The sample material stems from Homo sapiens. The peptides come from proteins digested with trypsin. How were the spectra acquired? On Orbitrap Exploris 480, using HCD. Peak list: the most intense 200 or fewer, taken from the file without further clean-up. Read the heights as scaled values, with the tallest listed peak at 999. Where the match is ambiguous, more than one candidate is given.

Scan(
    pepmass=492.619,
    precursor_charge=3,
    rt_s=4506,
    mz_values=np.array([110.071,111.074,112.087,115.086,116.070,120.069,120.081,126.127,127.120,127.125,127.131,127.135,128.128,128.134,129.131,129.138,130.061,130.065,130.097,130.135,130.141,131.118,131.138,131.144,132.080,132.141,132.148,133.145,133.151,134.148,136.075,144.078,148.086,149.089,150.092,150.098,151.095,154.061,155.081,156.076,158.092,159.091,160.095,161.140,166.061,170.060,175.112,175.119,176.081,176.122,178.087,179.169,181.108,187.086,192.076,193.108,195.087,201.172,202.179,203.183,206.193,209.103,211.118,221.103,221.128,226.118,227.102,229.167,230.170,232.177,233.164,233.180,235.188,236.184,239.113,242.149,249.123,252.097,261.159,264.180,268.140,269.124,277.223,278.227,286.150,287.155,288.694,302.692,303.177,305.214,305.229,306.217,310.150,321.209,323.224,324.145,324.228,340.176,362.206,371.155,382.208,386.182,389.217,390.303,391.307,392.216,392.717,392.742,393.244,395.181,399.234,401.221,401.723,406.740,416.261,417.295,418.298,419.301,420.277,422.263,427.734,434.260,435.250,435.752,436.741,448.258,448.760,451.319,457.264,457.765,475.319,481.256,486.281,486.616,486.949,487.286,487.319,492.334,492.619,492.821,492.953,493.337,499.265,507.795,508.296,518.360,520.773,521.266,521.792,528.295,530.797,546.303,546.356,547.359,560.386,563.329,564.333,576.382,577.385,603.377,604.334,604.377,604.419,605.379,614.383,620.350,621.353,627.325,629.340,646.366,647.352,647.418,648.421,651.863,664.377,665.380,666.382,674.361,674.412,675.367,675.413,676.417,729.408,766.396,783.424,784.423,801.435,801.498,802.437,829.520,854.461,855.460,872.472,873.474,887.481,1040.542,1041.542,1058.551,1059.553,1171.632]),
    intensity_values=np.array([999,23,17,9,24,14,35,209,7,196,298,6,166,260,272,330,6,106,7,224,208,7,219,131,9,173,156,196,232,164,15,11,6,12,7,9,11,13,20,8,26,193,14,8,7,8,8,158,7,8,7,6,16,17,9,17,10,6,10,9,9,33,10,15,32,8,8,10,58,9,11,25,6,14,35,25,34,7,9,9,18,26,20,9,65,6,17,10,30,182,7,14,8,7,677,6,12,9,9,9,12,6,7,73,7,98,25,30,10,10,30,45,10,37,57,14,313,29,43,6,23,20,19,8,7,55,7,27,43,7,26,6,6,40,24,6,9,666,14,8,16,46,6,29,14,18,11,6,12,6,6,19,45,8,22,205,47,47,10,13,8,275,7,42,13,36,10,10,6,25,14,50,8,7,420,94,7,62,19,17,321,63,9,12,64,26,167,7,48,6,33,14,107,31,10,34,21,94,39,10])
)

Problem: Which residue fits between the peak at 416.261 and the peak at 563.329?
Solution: The peaks are 147.068 apart, matching phenylalanine (F) with residue mass 147.068.

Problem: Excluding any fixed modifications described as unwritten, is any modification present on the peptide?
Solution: Yes, this peptide carries a TMTpro tag on the N-terminus.

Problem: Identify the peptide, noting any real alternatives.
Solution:
  (+304.21)-LWAHTFLQR | near certain, 99%

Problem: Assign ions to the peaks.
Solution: 110.071 imm(H), 111.074 imm(H) isotope, 112.087 imm(R-NH3), 120.081 imm(F), 126.127 reporter ion, 127.120 reporter ion, 127.125 reporter ion, 127.131 reporter ion, 127.135 reporter ion, 128.128 reporter ion, 128.134 reporter ion, 129.131 reporter ion, 129.138 reporter ion, 130.135 reporter ion, 130.141 reporter ion, 131.138 reporter ion, 131.144 reporter ion, 132.141 reporter ion, 132.148 reporter ion, 133.145 reporter ion, 133.151 reporter ion, 134.148 reporter ion, 158.092 y1-NH3, 159.091 imm(W), 160.095 imm(W) isotope, 175.119 y1, 176.122 y1 isotope, 181.108 internal AH-CO, 209.103 internal AH, 211.118 internal HT-CO, 221.103 internal HT-H2O, 221.128 internal TF-CO, 233.164 internal FL-CO, 239.113 internal HT, 242.149 internal LQ, 249.123 internal TF, 261.159 internal FL, 286.150 y2-NH3, 287.155 y2-NH3 isotope, 303.177 y2, 305.214 tag ion, 306.217 tag ion isotope, 310.150 internal AHT, 362.206 internal TFL, 386.182 internal HTF, 389.217 internal FLQ, 390.303 a1, 391.307 a1 isotope, 392.216 y6-H2O++, 392.717 y6-H2O++ isotope, 395.181 internal WAH, 399.234 y3-NH3, 401.221 y6++, 401.723 y6++ isotope, 406.740 b4++, 416.261 y3, 418.298 b1, 419.301 b1 isotope, 427.734 y7-H2O++, 436.741 y7++, 448.258 b5-H2O++, 448.760 b5-H2O++ isotope, 457.264 b5++, 457.765 b5++ isotope, 486.616 parent-H2O+++, 486.949 parent-H2O+++ isotope, 487.286 parent-H2O+++ 2nd isotope, 492.619 parent+++, 492.953 parent+++ isotope, 499.265 internal HTFL, 520.773 y8-H2O++, 521.266 y8-NH3++, 521.792 b6-H2O++, 530.797 b6++, 546.303 y4-NH3, 563.329 y4, 564.333 y4 isotope, 576.382 a2, 577.385 a2 isotope, 604.377 b2, 605.379 b2 isotope, 646.366 y5-H2O, 647.352 y5-NH3, 647.418 a3, 648.421 a3 isotope, 664.377 y5, 665.380 y5 isotope, 666.382 y5 2nd isotope, 675.413 b3, 676.417 b3 isotope, 783.424 y6-H2O, 784.423 y6-H2O isotope, 801.435 y6, 802.437 y6 isotope, 854.461 y7-H2O, 855.460 y7-H2O isotope, 872.472 y7, 873.474 y7 isotope, 1040.542 y8-H2O, 1041.542 y8-H2O isotope, 1058.551 y8, 1059.553 y8 isotope

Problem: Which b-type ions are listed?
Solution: b1, b2, b3, b4, b5 and b6.

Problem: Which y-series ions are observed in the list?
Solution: y1, y2, y3, y4, y5, y6, y7 and y8.